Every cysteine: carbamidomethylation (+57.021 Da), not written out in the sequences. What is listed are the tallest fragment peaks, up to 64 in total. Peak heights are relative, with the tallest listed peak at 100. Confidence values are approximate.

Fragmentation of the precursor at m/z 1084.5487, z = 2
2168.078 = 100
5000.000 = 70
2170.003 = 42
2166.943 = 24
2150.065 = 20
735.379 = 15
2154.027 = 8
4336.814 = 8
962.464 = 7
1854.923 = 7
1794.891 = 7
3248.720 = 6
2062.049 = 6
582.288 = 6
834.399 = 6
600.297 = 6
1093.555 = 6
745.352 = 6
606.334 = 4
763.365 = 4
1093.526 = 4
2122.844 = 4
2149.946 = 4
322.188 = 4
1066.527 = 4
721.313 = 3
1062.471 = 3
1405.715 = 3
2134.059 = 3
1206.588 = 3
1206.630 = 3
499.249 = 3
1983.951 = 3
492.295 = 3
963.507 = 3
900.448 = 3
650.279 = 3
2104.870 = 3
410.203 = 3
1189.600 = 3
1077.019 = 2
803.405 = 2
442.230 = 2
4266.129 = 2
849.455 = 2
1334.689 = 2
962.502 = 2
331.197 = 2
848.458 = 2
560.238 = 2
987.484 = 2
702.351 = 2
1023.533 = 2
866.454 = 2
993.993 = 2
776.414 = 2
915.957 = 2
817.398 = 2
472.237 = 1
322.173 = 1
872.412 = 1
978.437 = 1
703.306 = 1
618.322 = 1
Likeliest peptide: IAEQGTYAQLMNIENGIFR - confident, 99%
Modifications: none
Calculated mass: 2167.0732 Da
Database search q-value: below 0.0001
Observed mass: 2167.083 Da
Interpreted peaks: 322.188 is y2; 492.295 is y4; 606.334 is y5; 735.379 is y6; 848.458 is y7; 962.502 is y8; 1093.555 is y9; 1206.630 is y10; 1334.689 is y11; 1405.715 is y12; 1854.923 is y16; 1983.951 is y17; 442.230 is b4; 499.249 is b5; 600.297 is b6; 763.365 is b7; 834.399 is b8; 962.464 is b9; 1206.588 is b11; 1189.600 is y10-NH3; 582.288 is b6-H2O; 745.352 is b7-H2O; 2168.078 is prec

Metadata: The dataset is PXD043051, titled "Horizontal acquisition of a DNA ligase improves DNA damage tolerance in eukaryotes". Organism of origin: Adineta vaga. Recorded for this sample: material: whole animal soluble protein extract. The protease here was trypsin. The mass spectrometer was timsTOF Pro.